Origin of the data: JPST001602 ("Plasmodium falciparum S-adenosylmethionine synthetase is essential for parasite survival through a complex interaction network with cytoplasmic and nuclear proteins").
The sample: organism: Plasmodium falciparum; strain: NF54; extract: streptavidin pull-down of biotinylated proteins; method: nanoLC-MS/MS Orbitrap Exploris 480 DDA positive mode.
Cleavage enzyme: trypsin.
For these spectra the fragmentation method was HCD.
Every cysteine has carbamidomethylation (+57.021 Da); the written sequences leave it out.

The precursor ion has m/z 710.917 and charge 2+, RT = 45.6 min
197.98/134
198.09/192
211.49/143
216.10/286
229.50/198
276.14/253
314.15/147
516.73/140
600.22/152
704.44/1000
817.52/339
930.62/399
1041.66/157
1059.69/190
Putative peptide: NTFQLIPSFLLK
Estimated confidence: highly likely, 90%
PTMs: none | Calculated monoisotopic mass: 1419.8126 Da | Bonds covered: 4 of 11 | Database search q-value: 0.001 | Neutral mass: 1419.819 Da
Ions assigned:
197.98/134 <?>
198.09/192 <b2-H2O>
211.49/143 <?>
216.10/286 <b2>
229.50/198 <?>
276.14/253 <int FQ>
314.15/147 <?>
516.73/140 <?>
600.22/152 <?>
704.44/1000 <y6>
817.52/339 <y7>
930.62/399 <y8>
1041.66/157 <?>
1059.69/190 <?>